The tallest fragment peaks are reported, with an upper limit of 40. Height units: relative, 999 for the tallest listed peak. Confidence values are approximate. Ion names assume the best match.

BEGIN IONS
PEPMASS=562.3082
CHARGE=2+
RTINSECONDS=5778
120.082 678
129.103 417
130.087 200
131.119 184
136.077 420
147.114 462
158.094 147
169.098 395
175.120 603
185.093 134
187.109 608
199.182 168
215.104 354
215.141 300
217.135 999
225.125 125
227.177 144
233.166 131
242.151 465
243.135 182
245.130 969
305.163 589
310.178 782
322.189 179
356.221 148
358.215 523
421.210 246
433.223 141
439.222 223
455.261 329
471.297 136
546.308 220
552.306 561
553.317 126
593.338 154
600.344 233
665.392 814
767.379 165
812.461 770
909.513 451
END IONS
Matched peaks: y1+ 147.114, y2+ 310.178, y3+ 439.222, y4+ 552.306, y5+ 665.392, y6+ 812.461, y7+ 909.513, y7++ 455.261, b2+ 215.104, y1-H2O+ 129.103, y1-NH3+ 130.087, y3-H2O+ 421.210, a2+ 187.109, IL-CO internal 199.182, LE-CO internal 215.141, PF-CO internal 217.135, LE-H2O internal 225.125, IL internal 227.177, LE internal 243.135, PF internal 245.130, ILE internal 356.221, PFI internal 358.215, PFIL internal 471.297, PFILE internal 600.344, F immonium 120.082, Y immonium 136.077
Proposed sequence: VDPFILEYK
Confidence in the match: almost certain, 99%
Other contenders: none
PTMs: none
Elemental formula: C55H82N10O15
Calculated monoisotopic mass: 1122.5961 Da
Mass error: +5.1 ppm
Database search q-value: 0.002
Precursor neutral mass: 1122.602 Da
Stretches of unproven order: V1-D2

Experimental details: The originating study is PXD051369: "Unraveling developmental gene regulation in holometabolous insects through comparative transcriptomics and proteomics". The origin of the sample is Bombyx mori. The sample: material: whole animal; time: egg, freshly laid (white); stage: egg. Proteins were proteolysed with trypsin. How were the spectra acquired? On Orbitrap Exploris 480, using HCD.